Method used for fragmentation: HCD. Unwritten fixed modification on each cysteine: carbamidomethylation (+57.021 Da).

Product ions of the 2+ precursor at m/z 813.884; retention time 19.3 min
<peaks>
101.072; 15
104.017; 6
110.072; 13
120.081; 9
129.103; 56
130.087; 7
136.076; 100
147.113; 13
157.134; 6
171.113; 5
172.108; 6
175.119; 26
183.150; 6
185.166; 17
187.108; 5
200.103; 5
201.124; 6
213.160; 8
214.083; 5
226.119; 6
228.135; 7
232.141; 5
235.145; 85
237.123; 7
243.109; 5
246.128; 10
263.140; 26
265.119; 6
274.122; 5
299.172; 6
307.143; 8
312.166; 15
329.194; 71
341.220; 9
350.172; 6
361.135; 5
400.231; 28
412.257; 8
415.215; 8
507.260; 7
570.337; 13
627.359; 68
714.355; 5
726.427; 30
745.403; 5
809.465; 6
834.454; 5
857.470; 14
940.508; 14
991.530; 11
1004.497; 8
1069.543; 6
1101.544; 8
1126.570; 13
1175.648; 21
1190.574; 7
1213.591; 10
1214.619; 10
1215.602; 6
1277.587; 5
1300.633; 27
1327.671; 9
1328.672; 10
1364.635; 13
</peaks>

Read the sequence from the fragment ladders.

For precursor m/z 813.884 and charge 2+: neutral mass 1625.753 Da.

y series, read from the C-terminus, starting from water plus a proton (19.018):
y1 175.119: +156.101 = R
y2 232.141: +57.022 = G
y3 329.194: +97.053 = P
y4 400.231: +71.037 = A
y6 570.337: +170.106 = maybe A + V, or G + L/I; order not shown
y7 627.359: +57.022 = G
y8 726.427: +99.068 = V
y9 857.470: +131.043 = M
y10 1004.497: +147.027 = M(+15.99)
y ion 1190.574: +186.077 = maybe W, or A + D, or E + G; order not shown
y ion 1364.635: +174.061 = tentatively S + S
How far from the last y ion to MH+? 262.13 = maybe V + Y; order not shown

b series (read from the N-terminus; start 1.007, a proton):
b2 263.140: +262.133 = maybe V + Y; order not shown
b3 350.172: +87.032 = S

Joining the ladders at b 350.172 and y 1190.574: 87.02 = S

These singly charged ions give only part of the sequence: <gap 262.133>SS<gap 186.077>M[Oxidation]MVG<gap 170.106>APGR.

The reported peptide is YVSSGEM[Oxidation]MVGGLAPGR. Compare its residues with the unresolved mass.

262.133 = YV (calculated 262.132)
186.077 = GE (calculated 186.064)
170.106 = GL (calculated 170.106)
The peptide's calculated mass is 1625.754 Da.

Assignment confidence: high, 98%
Assigned peaks: 136.076: immonium Y, 171.113: GL internal, 175.119: y1, 187.108: VS internal, 226.119: APG internal, 228.135: GGL internal, 232.141: y2, 235.145: a2, 263.140: b2, 299.172: GGLA internal, 312.166: y3-NH3, 329.194: y3, 350.172: b3, 361.135: SSGE internal, 400.231: y4, 570.337: y6, 627.359: y7, 726.427: y8, 857.470: y9, 940.508: y10-CH4SO, 1004.497: y10, 1069.543: y11-CH4SO, 1126.570: y12-CH4SO, 1190.574: y12, 1300.633: y14-CH4SO, 1364.635: y14